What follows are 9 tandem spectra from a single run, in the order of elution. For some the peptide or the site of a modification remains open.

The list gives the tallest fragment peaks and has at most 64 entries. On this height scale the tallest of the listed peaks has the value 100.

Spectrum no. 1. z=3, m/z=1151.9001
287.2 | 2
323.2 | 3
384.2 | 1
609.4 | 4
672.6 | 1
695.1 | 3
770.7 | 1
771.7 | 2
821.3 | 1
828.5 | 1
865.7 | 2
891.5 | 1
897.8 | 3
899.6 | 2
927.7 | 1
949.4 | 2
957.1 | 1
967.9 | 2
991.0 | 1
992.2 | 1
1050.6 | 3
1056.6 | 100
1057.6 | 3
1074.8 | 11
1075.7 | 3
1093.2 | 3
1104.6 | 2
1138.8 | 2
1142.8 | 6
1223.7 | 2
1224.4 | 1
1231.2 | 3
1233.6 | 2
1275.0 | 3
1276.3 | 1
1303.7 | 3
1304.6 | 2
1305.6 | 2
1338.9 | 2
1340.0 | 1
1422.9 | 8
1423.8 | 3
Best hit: TGQPPQPAQSGQQPPRPPASPDEPSVAASSVGSSR at M+1
Confidence in the match: 0.90
Elemental formula: C144H230N46O53 | Explained intensity: 63% | Cleavages seen: 7 of 34 | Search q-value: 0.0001
Assignments:
m/z 1056.6: y(32)^3
m/z 1074.8: y(22)^2
m/z 609.4: b(6)
m/z 1275.0: y(26)^2
m/z 1231.2: y(25)^2
m/z 1305.6: b(13)
m/z 1104.6: y(12)
m/z 1138.8: y(23)^2

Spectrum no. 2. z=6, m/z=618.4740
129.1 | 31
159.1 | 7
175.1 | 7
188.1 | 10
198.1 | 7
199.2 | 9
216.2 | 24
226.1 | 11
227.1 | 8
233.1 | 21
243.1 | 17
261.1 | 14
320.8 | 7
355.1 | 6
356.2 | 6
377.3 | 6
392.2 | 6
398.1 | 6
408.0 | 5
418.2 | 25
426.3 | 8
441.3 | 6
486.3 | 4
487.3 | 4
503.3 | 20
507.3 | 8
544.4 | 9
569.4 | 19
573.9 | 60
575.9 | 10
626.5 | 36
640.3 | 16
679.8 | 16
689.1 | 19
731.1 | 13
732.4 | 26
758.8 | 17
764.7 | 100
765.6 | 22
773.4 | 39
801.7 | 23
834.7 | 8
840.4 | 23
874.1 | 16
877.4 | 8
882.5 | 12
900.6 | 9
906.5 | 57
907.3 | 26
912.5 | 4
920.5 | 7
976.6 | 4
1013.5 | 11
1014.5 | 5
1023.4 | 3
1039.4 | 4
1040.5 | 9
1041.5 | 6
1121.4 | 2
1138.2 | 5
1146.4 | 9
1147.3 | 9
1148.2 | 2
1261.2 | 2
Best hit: MENQLSASKPTGGLPETAREQLDTHMELHSQLR at M+1
Confidence in the match: 0.55
Other contenders: MENQ(+0.98)LSASKPTGGLPETAREQLDTHMELHSQLR (prob. 0.15); MEN(+0.98)QLSASKPTGGLPETAREQLDTHMELHSQLR (prob. 0.10); MENQLSASKPTGGLPETAREQ(+0.98)LDTHMELHSQLR (prob. 0.05); another sequence or form (prob. 0.15)
Assignments under the best match:
m/z 764.7: y(19)^3
m/z 906.5: y(24)^3
m/z 626.5: y(10)^2
m/z 732.4: y(18)^3
m/z 840.4: y(22)^3
m/z 233.1: a(2)
m/z 503.3: y(4)
m/z 689.1: y(17)^3
m/z 243.1: b(2)-H2O
m/z 874.1: y(23)^3
m/z 640.3: y(5)
m/z 261.1: b(2)
m/z 882.5: y(7)
m/z 1013.5: y(8)
m/z 575.9: y(9)^2
m/z 188.1: b(3)^2
m/z 1146.4: y(19)^2
m/z 1040.5: b(20)-H2O^2
m/z 507.3: y(8)^2
m/z 175.1: y(1)
m/z 320.8: y(5)^2
m/z 377.3: y(6)^2
m/z 1014.5: y(8) M+1

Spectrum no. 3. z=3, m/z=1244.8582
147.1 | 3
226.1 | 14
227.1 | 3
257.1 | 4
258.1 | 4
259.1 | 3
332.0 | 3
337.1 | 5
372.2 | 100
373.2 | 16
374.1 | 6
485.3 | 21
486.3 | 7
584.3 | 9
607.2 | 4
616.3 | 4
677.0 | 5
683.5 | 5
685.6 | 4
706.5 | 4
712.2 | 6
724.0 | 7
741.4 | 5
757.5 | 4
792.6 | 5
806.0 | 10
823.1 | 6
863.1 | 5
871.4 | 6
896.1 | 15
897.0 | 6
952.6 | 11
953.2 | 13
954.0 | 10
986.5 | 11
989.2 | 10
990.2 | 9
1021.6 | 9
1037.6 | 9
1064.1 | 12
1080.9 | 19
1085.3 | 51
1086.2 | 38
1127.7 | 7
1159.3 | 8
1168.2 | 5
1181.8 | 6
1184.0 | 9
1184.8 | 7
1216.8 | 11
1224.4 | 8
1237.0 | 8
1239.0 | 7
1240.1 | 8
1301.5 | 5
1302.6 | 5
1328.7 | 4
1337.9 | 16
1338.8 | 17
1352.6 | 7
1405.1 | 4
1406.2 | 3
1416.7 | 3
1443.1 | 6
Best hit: PPPKEVEEDSEDEEMSEDEDDSSGEEEVVIPQK
Confidence in the match: 0.90
Elemental formula: C152H234N36O71S | Precursor error: +0.0 ppm | Explained intensity: 42% | Cleavages seen: 14 of 32 | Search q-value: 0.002
Assignments:
m/z 372.2: y(3)
m/z 485.3: y(4)
m/z 373.2: y(3) M+1
m/z 953.2: y(17)^2
m/z 1216.8: b(21)^2
m/z 806.0: b(14)^2
m/z 584.3: y(5)
m/z 1021.6: b(9)
m/z 1159.3: b(20)^2
m/z 1239.0: p-H2O^3
m/z 486.3: y(4) M+1
m/z 1127.7: y(10)
m/z 1352.6: b(12)
m/z 871.4: b(15)^2
m/z 741.4: b(13)^2
m/z 683.5: y(6)
m/z 1301.5: y(12)
m/z 1302.6: y(12) M+1
m/z 677.0: b(12)^2
m/z 258.1: y(2)-NH3
m/z 1405.1: y(25)-H2O^2
m/z 257.1: y(2)-H2O
m/z 147.1: y(1)
m/z 1416.7: y(13)

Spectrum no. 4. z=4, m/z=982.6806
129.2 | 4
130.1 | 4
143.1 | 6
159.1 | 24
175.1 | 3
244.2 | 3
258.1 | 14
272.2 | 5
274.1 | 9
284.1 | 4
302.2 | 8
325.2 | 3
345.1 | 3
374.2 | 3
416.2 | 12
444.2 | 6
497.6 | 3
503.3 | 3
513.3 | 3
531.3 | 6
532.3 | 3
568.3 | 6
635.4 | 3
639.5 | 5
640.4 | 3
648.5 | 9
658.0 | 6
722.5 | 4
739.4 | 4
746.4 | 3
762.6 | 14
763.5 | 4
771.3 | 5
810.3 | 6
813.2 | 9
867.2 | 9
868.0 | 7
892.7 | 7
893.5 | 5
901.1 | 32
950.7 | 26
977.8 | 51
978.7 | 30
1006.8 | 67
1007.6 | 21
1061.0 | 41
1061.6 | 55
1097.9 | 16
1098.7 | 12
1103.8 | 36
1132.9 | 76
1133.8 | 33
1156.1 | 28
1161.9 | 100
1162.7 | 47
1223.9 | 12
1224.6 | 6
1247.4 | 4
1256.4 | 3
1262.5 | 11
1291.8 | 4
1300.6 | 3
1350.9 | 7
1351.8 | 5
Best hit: AADWSSQYSMVTGNSRENGMETPMHENPEWEKAR at M+2
Confidence in the match: 0.55
Other contenders: AADWSSQYSMVTGNSREN(+0.98)GMETPMHENPEWEKAR at M+1 (prob. 0.35); AADWSSQYSMVTGN(+0.98)SRENGMETPMHENPEWEKAR at M+1 (prob. 0.05)
Assignments under the best match:
m/z 1161.9: y(30)^3
m/z 1132.9: y(29)^3
m/z 1006.8: y(26)^3
m/z 977.8: p-H2O^4
m/z 1061.0: y(27)^3
m/z 1103.8: y(28)^3
m/z 901.1: y(23)^3
m/z 159.1: imm(W)
m/z 1097.9: y(28)-H2O^3 or y(28)-NH3^3
m/z 762.6: y(12)^2
m/z 258.1: b(3)
m/z 416.2: a(4)
m/z 1223.9: y(31)^3
m/z 648.5: y(10)^2
m/z 867.2: y(22)^3
m/z 813.2: y(13)^2
m/z 1350.9: y(23)^2
m/z 143.1: b(2)
m/z 531.3: b(5)
m/z 810.3: y(20)^3
m/z 444.2: b(4)
m/z 175.1: y(1)
m/z 513.3: b(5)-H2O
m/z 374.2: y(3)
m/z 503.3: y(4)
m/z 746.4: b(7)

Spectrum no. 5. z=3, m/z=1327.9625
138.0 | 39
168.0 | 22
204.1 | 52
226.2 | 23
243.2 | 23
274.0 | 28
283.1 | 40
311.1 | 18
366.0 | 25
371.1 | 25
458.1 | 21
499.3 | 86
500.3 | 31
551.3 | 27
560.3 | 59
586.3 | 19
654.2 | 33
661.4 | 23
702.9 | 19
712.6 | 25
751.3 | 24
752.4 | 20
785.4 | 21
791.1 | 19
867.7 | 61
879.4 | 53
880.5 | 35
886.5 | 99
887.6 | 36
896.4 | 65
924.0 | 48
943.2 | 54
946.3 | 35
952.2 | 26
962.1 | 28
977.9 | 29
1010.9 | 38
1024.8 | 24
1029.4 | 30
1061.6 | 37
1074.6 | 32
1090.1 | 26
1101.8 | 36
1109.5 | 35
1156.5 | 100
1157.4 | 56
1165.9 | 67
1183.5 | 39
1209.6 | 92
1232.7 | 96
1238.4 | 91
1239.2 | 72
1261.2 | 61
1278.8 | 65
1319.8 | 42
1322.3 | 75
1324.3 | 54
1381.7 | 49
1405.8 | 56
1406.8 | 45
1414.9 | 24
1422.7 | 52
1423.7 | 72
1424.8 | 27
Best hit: FYSQQNQPNLDTQSGPESLLNSQ(+0.98)SSESKPQTPSQTK
Confidence in the match: 0.35
Other contenders: FYSQQNQPNLDTQSGPESLLN(+0.98)SQSSESKPQTPSQTK (prob. 0.25); FYSQQNQPNLDTQSGPESLLNSQSSESKPQ(+0.98)TPSQTK (prob. 0.05); another sequence or form (prob. 0.35)
Assignments under the best match:
m/z 886.5: y(8)
m/z 1209.6: y(23)^2
m/z 1322.3: p-H2O^3
m/z 1165.9: y(22)^2
m/z 896.4: b(7)
m/z 560.3: y(5)
m/z 1324.3: y(25)^2
m/z 1381.7: y(26)^2
m/z 283.1: a(2)
m/z 887.6: y(8) M+1
m/z 1101.8: y(10)
m/z 654.2: b(5)
m/z 551.3: y(10)^2
m/z 1024.8: y(19)^2
m/z 751.3: b(6)-NH3
m/z 661.4: y(6)
m/z 702.9: y(13)^2
m/z 311.1: b(2)

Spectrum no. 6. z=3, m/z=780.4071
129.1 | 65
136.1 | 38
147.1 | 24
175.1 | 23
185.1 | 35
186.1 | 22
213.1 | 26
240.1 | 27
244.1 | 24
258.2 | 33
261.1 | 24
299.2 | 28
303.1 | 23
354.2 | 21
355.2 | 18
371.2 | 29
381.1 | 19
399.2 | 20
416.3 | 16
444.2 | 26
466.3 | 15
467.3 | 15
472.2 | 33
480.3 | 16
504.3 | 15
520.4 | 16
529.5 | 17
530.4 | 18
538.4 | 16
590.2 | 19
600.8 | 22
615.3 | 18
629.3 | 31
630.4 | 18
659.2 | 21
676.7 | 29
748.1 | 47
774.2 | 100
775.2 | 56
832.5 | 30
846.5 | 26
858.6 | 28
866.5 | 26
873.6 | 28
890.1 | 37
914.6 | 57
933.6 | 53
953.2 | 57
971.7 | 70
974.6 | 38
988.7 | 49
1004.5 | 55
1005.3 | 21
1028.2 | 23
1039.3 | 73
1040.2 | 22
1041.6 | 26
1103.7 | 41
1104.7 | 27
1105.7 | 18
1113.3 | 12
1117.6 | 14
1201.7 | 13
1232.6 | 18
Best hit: QELLYKQQGFETLQQIDEK at M+1
Confidence in the match: 0.98
Elemental formula: C104H164N26O35 | Explained intensity: 31% | Cleavages seen: 8 of 18 | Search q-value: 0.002
Assignments:
m/z 774.2: p-H2O^3
m/z 129.1: y(1)-H2O
m/z 1103.7: y(9)
m/z 974.6: y(8)
m/z 136.1: imm(Y)
m/z 258.2: b(2)
m/z 629.3: b(5)-H2O
m/z 371.2: b(3)
m/z 873.6: y(7)
m/z 1104.7: y(9) M+1
m/z 240.1: b(2)-H2O
m/z 846.5: y(14)^2
m/z 147.1: y(1)
m/z 354.2: b(3)-NH3
m/z 615.3: y(5)-NH3
m/z 504.3: y(4)
m/z 467.3: b(4)-NH3
m/z 466.3: b(4)-H2O

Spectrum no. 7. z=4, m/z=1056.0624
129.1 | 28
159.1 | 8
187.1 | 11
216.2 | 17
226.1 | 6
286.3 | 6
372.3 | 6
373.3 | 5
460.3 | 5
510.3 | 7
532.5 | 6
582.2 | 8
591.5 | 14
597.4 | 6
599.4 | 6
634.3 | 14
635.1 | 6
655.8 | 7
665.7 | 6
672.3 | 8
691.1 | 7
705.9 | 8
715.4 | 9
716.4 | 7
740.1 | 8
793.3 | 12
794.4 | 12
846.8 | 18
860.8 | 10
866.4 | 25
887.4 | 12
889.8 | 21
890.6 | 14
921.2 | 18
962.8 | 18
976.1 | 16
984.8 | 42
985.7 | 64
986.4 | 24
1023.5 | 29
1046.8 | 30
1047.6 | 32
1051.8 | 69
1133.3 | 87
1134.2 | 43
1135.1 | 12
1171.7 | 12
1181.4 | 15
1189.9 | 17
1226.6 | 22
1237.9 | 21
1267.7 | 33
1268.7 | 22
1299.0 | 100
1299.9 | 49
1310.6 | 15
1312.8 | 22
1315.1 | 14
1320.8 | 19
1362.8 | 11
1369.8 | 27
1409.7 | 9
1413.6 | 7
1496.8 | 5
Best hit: SVVSHSLTTLGVEVSKPPPQHDKIEASEPSFPLHESILK at M+1
Confidence in the match: 0.90
Elemental formula: C189H303N49O60 | Explained intensity: 41% | Cleavages seen: 14 of 38
Assignments:
m/z 1299.0: y(23)^2
m/z 1051.8: p-H2O^4
m/z 1267.7: y(11)
m/z 1046.8: b(30)^3
m/z 129.1: y(1)-H2O
m/z 866.4: y(23)^3
m/z 1268.7: y(11) M+1
m/z 889.8: b(25)^3
m/z 1237.9: y(34)^3
m/z 846.8: b(24)^3
m/z 1181.4: b(12)
m/z 1310.6: b(13)
m/z 634.3: y(11)^2
m/z 591.5: b(12)^2
m/z 793.3: b(8)-H2O
m/z 187.1: b(2)
m/z 1362.8: y(24)^2
m/z 1409.7: b(14)
m/z 159.1: a(2)
m/z 655.8: b(13)^2
m/z 510.3: b(5)
m/z 286.3: b(3)
m/z 597.4: b(6)
m/z 1496.8: b(15)
m/z 460.3: y(4)

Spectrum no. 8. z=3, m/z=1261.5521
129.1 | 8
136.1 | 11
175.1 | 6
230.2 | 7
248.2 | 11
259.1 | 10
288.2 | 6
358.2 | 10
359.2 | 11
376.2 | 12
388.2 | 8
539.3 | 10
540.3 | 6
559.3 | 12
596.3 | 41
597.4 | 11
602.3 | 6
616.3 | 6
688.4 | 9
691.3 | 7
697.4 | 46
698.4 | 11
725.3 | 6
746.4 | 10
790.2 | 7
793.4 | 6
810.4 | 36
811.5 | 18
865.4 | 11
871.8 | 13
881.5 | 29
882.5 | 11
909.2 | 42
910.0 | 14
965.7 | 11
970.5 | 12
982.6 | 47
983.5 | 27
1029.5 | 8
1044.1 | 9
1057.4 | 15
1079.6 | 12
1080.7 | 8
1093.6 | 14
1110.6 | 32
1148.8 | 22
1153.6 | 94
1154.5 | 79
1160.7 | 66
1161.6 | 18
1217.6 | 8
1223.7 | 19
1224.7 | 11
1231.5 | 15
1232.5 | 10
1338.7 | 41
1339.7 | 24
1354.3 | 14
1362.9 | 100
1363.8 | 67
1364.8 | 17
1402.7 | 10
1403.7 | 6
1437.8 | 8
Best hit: KGELMEN(+0.98)DQDAMEYSSEEEEVDLQTALTGYQTK
Confidence in the match: 0.25
Other contenders: KGELMENDQDAMEYSSEEEEVDLQTALTGYQTK at M+1 (prob. 0.25); KGELMENDQ(+0.98)DAMEYSSEEEEVDLQTALTGYQTK (prob. 0.25); another sequence or form (prob. 0.25)
Assignments under the best match:
m/z 982.6: y(9)
m/z 697.4: y(6)
m/z 1338.7: y(12)
m/z 596.3: y(5)
m/z 810.4: y(7)
m/z 1110.6: y(10)
m/z 881.5: y(8)
m/z 983.5: y(9) M+1
m/z 1339.7: y(12) M+1
m/z 1223.7: y(11)
m/z 811.5: y(7) M+1
m/z 1093.6: y(10)-NH3
m/z 871.8: b(15)^2
m/z 376.2: y(3)
m/z 559.3: b(5)
m/z 136.1: imm(Y)
m/z 248.2: y(2)
m/z 597.4: y(5) M+1
m/z 698.4: y(6) M+1
m/z 1224.7: y(11) M+1
m/z 359.2: y(3)-NH3
m/z 882.5: y(8) M+1
m/z 539.3: y(4)
m/z 358.2: y(3)-H2O
m/z 688.4: b(6)
m/z 1029.5: b(9)-NH3
m/z 129.1: y(1)-H2O
m/z 1437.8: y(13)
m/z 230.2: y(2)-H2O
m/z 793.4: y(7)-NH3

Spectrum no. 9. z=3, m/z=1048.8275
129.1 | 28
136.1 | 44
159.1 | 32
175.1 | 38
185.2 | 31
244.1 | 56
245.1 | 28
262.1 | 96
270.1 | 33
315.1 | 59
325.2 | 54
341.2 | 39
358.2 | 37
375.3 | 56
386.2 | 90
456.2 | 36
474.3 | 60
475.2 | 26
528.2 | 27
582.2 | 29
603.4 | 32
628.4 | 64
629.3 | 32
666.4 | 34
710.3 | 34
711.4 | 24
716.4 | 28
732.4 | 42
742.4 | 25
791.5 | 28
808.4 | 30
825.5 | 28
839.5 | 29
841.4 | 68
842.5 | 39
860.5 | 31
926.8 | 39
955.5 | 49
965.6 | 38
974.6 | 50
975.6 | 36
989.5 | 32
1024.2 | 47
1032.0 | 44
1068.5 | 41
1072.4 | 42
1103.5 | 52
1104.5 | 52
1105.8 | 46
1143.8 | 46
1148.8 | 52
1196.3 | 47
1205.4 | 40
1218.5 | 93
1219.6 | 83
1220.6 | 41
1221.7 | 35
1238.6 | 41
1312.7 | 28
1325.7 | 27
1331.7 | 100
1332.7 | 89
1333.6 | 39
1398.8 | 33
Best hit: GDAAAPVQM(+15.99)PITWDENVLDENQEEVISR at M+2
Confidence in the match: 0.95
Elemental formula: C133H208N36O50S | Explained intensity: 45% | Cleavages seen: 17 of 27 | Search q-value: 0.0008
Assignments:
m/z 1331.7: y(11)
m/z 262.1: y(2)
m/z 1218.5: y(10)
m/z 386.2: b(5)
m/z 1332.7: y(11) M+1
m/z 1219.6: y(10) M+1
m/z 474.3: y(4)
m/z 315.1: b(4)
m/z 375.3: y(3)
m/z 244.1: b(3)
m/z 1103.5: y(9)
m/z 974.6: y(8)
m/z 1143.8: y(19)^2
m/z 732.4: y(6)
m/z 175.1: y(1)
m/z 975.6: y(8) M+1
m/z 710.3: b(8)
m/z 666.4: y(11)^2
m/z 603.4: y(5)
m/z 159.1: imm(W)
m/z 860.5: y(7)
m/z 582.2: b(7)
m/z 475.2: y(4) M+1

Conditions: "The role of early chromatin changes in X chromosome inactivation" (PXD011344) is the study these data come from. The sample was obtained from Mus musculus. Conditions of this sample: strain: TX1072 female embryonic stem cell line or derived clone; material: embryonic stem cell nuclear extract; extract: anti-FLAG immunoprecipitation, on-bead digest. Digestion: trypsin. Instrument used: Orbitrap Fusion. Fragmentation used: HCD. MS2 resolution: low (0.5 m/z tolerance).